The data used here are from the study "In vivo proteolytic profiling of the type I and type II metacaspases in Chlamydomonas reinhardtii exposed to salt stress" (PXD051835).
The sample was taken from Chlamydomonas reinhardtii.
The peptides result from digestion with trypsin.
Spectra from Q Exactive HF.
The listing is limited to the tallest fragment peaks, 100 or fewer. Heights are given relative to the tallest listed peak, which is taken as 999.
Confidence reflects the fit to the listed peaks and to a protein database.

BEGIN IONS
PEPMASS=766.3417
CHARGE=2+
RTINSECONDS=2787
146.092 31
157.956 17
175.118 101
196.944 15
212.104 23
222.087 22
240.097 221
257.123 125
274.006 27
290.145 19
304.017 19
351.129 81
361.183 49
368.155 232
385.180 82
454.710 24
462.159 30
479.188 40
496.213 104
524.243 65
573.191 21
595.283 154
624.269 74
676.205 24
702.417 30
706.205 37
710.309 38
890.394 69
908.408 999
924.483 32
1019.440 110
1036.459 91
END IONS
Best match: [Gln->pyro-Glu]-QQQQQPTDAYADR (99%)
Theoretical neutral mass: 1530.6699 Da | Bond coverage: 10 of 12 | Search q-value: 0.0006 | Source protein: Uncharacterized protein (CHLRE_16g684250v5, A0A2K3CUU7) | Location: 782-794 | Precursor neutral mass: 1530.669 Da | Order not fixed by the main ion series: Q1-Q2, P6-T7
Identified fragments:
- 175.12: y1
- 290.15: y2
- 361.18: y3
- 524.24: y4
- 595.28: y5
- 710.31: y6
- 908.41: y8
- 454.71: y8^2+
- 1036.46: y9
- 240.10: b2
- 368.16: b3
- 496.21: b4
- 624.27: b5
- 890.39: y8-H2O
- 1019.44: y9-NH3
- 222.09: b2-H2O
- 351.13: b3-NH3
- 479.19: b4-NH3
- 212.10: a2
- 257.12: int QQ
- 385.18: int QQQ